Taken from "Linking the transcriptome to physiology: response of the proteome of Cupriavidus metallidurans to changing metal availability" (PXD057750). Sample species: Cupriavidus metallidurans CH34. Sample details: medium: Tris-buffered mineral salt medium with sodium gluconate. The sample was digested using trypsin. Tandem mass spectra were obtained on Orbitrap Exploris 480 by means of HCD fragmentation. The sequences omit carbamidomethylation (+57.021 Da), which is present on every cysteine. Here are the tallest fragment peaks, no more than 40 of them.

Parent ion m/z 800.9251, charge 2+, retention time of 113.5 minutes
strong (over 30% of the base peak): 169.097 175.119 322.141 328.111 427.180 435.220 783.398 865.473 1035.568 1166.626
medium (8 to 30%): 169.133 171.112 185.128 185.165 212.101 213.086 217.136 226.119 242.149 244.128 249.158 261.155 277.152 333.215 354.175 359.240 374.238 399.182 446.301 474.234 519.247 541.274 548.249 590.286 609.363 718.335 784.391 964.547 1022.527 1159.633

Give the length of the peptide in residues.
16 residues in total.

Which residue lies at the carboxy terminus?
Lysine, symbol K.

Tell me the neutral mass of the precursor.
Applying (m/z − 1.00728) × 2 yields 1599.836 Da.

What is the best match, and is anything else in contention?
SAYLMAVGGAAYLVSK
Posterior probability: 99%

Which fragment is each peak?
322.141 b3+; 333.215 y3+; 435.220 b4+; 446.301 y4+; 548.249 b5-H2O+; 609.363 y5+; 865.473 y9+; 964.547 y10+; 1035.568 y11+; 1166.626 y12+

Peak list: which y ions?
y3, y4, y5, y9, y10, y11 and y12.